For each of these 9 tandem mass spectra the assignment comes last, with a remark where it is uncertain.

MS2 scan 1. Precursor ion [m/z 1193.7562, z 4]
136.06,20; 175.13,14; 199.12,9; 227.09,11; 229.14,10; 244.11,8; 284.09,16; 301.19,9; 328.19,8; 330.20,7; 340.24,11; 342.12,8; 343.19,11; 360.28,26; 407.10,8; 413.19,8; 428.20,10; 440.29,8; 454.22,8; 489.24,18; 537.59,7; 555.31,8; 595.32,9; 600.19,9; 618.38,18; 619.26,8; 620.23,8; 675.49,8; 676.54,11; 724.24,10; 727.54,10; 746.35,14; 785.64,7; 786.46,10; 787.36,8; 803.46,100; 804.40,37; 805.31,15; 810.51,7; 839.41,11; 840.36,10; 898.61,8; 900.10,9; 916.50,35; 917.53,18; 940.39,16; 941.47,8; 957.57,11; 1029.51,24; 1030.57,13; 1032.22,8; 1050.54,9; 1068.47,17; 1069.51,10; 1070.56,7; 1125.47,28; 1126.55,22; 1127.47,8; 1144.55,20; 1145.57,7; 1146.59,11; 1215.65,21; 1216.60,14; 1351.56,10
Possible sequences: no peptide assigned

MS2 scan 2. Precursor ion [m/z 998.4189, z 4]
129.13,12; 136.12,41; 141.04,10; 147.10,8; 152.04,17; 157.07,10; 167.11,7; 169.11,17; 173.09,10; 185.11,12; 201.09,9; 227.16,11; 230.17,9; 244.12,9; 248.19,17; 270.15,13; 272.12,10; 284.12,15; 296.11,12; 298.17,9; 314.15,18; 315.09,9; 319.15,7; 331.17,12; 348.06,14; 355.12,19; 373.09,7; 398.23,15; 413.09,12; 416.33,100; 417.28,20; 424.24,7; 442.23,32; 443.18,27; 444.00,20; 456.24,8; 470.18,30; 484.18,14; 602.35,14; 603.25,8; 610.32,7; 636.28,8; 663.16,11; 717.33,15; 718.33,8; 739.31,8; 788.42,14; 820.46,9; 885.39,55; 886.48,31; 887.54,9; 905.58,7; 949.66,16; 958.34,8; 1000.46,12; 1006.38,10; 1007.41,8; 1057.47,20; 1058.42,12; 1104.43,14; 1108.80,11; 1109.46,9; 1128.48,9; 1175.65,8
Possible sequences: unassigned

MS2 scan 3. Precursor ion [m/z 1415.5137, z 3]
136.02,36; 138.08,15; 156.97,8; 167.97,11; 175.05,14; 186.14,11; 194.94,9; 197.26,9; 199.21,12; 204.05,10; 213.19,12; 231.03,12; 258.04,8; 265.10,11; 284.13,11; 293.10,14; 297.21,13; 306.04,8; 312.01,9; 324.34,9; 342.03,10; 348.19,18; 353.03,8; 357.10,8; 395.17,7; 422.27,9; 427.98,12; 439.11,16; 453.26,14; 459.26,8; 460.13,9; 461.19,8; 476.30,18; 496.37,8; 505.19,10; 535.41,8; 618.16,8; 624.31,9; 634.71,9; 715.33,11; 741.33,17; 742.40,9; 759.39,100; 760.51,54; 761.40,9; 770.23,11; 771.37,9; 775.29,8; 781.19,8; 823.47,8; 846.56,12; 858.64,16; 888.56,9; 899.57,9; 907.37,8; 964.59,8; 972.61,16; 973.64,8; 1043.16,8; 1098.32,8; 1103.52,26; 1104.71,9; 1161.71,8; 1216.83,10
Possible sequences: unassigned

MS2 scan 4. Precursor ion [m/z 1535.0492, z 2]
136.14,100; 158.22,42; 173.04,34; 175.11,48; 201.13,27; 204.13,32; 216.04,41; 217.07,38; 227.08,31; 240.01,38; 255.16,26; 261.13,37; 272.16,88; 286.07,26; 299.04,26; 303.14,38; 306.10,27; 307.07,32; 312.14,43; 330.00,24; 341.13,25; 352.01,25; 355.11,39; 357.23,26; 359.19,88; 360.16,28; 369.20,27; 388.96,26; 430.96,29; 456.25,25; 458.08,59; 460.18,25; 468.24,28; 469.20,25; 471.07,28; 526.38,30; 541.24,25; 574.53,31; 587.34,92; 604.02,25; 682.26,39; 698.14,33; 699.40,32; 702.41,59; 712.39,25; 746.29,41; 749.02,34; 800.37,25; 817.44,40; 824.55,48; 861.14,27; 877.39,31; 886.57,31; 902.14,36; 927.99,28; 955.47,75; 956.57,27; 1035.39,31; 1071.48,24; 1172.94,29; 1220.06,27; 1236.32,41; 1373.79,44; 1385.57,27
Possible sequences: none found

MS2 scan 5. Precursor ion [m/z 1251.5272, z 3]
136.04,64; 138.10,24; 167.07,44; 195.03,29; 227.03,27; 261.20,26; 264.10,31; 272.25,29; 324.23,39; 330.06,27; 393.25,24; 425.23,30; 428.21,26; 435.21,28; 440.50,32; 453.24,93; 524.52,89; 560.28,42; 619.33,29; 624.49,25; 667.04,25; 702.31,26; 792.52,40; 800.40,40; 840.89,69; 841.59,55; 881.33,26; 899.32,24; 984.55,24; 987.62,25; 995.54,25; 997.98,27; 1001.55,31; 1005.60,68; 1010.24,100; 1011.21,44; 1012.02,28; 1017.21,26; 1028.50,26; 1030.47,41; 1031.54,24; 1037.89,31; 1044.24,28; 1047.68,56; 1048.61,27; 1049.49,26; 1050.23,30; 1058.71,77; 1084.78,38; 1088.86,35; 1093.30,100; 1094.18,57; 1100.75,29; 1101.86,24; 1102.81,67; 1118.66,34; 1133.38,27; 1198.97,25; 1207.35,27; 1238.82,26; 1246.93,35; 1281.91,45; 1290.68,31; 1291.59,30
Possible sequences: {"T[Phospho]PS[Phospho]PPEEPS[Phospho]PLPS[Phospho]PTAS[Phospho]PNHTLAPASPAPVRPR": "toss-up", "T[Phospho]PS[Phospho]PPEEPSPLPS[Phospho]PT[Phospho]AS[Phospho]PNHTLAPASPAPVRPR": "long shot", "T[Phospho]PS[Phospho]PPEEPS[Phospho]PLPSPT[Phospho]AS[Phospho]PNHTLAPASPAPVRPR": "long shot", "T[Phospho]PS[Phospho]PPEEPS[Phospho]PLPS[Phospho]PT[Phospho]ASPNHTLAPASPAPVRPR": "long shot"}
The doubt is over which residue is modified.
Fragment annotation (top candidate):
y2	272.25
y3	428.21
y5	624.49
y7	792.52
y8 2+	440.50
y10	1047.68
y10 2+	524.52
y11	1118.66
y13 2+	667.04
y16 2+	840.89
y11-H2O	1100.75
y20-H2O 2+	1050.23
y23-H3PO4 2+	1198.97
y23-H2O 2+	1238.82
b2-H2O	261.20
b7-H3PO4	800.40
b8 or y27 3+	995.54
y20-H3PO4 2+ or y19 2+	1010.24
b19-H2O 2+ or y21-H2O 2+	1133.38
y10 isotope	1048.61
y11-H2O isotope	1101.86

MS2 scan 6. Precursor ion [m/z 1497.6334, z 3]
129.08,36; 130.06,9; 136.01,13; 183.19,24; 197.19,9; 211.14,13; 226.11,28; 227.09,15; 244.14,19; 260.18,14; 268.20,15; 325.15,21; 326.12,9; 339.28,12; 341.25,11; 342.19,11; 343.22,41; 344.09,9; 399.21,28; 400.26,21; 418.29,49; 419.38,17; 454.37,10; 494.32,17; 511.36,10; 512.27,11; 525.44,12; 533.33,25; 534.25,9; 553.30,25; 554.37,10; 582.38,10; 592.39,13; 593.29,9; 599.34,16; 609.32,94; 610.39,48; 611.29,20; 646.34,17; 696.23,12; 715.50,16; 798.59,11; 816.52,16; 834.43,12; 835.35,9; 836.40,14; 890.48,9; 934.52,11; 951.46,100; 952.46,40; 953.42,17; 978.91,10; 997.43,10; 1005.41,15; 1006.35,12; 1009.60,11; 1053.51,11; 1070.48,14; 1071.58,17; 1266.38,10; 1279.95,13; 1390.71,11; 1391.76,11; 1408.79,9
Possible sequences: unidentified

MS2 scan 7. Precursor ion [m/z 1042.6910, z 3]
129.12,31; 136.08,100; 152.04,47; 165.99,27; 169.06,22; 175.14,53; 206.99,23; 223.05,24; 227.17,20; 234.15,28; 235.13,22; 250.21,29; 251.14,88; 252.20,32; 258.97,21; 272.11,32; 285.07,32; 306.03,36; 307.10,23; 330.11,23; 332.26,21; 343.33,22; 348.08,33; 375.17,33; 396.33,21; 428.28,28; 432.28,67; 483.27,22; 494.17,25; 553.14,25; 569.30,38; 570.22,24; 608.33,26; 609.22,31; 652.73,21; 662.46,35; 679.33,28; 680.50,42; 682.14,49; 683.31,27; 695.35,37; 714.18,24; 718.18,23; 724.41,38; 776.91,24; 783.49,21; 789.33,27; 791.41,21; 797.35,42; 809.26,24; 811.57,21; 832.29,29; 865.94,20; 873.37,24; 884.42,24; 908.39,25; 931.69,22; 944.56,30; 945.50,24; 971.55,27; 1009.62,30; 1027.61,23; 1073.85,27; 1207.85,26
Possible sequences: unidentified

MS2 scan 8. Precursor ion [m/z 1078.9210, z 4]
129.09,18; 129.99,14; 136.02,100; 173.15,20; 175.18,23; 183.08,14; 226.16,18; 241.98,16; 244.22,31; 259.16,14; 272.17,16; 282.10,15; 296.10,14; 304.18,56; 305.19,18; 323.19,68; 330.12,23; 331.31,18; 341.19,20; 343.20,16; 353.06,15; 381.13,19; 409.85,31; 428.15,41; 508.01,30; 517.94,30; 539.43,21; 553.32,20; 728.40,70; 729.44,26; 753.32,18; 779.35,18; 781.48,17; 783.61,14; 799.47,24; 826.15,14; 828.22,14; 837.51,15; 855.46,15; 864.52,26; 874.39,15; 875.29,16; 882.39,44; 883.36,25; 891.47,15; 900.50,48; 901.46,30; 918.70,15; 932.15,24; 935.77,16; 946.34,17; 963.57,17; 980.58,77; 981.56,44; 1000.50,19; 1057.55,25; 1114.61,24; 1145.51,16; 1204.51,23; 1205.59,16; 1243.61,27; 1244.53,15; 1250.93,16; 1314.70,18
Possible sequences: no reliable match

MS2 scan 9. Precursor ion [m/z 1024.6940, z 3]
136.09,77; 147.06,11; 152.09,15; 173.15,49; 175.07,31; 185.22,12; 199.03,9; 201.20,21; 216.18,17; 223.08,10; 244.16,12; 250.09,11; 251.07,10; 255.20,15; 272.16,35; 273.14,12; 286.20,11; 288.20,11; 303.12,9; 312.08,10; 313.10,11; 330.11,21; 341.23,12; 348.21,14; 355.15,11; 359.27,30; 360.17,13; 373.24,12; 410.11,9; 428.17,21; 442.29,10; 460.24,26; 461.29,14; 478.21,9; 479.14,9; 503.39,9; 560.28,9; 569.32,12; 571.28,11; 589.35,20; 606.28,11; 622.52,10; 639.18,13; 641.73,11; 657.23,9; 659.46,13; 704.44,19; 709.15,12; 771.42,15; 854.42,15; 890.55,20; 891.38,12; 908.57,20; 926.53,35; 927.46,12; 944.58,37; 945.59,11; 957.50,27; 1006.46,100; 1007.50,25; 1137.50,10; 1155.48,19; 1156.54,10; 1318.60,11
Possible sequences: unknown

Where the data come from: The origin of the sample is Mus musculus. Which instrument? Orbitrap Fusion Lumos. Fragment masses are of low resolution, good to about 0.5 m/z.